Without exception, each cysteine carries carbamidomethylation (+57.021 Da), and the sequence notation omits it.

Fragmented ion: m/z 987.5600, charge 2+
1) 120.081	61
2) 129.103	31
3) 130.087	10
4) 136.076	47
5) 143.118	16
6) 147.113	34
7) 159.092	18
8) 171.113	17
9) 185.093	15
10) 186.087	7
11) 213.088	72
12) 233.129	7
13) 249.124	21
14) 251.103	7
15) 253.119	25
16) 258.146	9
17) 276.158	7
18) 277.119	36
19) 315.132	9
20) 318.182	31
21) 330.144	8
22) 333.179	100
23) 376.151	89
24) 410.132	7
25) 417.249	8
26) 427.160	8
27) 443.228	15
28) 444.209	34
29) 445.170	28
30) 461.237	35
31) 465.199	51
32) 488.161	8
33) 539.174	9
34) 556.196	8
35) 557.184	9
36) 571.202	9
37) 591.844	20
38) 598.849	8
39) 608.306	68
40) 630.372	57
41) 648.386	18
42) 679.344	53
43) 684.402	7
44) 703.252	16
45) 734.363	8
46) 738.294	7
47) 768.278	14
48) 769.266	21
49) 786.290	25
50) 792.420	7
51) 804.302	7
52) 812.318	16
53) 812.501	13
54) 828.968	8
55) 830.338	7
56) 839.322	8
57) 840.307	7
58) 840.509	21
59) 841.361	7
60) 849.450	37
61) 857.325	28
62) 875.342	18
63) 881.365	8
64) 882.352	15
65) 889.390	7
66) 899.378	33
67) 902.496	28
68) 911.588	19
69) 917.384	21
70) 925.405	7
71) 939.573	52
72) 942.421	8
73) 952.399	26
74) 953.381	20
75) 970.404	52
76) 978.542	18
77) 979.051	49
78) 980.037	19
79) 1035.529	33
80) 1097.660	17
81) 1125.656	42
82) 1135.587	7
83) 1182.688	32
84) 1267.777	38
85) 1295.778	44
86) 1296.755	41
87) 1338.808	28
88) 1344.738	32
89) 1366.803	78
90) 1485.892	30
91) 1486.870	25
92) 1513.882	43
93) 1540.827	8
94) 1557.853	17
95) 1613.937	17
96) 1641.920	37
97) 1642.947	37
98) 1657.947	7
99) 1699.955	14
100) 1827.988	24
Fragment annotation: 120.081 = imm. F; 129.103 = y1-H2O; 130.087 = y1-NH3; 143.118 = a2; 147.113 = y1; 159.092 = imm. W; 171.113 = b2; 186.087 = int. QG; 258.146 = y2-H2O; 276.158 = y2; 315.132 = int. QGE; 318.182 = b3; 333.179 = y3; 417.249 = b4; 443.228 = y4-H2O; 444.209 = y4-NH3; 461.237 = y4; 591.844 = b11 2+; 608.306 = y5; 630.372 = b6; 648.386 = b12 2+; 679.344 = y6; 792.420 = y7; 828.968 = y15 2+; 840.509 = b8; 849.450 = y8; 902.496 = y16 2+; 911.588 = a9; 939.573 = b9; 978.542 = prec-H2O 2+; 979.051 = prec-NH3 2+; 1035.529 = y9; 1097.660 = a10; 1125.656 = b10; 1182.688 = b11; 1267.777 = a12; 1295.778 = b12; 1338.808 = a13; 1344.738 = y12; 1366.803 = b13; 1513.882 = b14; 1540.827 = y14-NH3; 1557.853 = y14; 1613.937 = a15; 1641.920 = b15; 1827.988 = b17
Rank 1: AVFVGRPIVWGLAFQGEK - 0.99
Modifications: none
Elemental formula: C95H144N24O22
Monoisotopic mass: 1973.0887 Da
Share of listed intensity explained: 57%
Cleavages seen: 14 of 17
From protein: 2-Hydroxyacid oxidase 1 (HAO1, Q9UJM8)
Protein positions: 310-327
Protein's organism: Homo sapiens
Order not shown by the fragments: A1-V2, G5-R6, P7-I8

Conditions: Sample source (organism): Homo sapiens. The protease used was trypsin. The fragmentation method was HCD.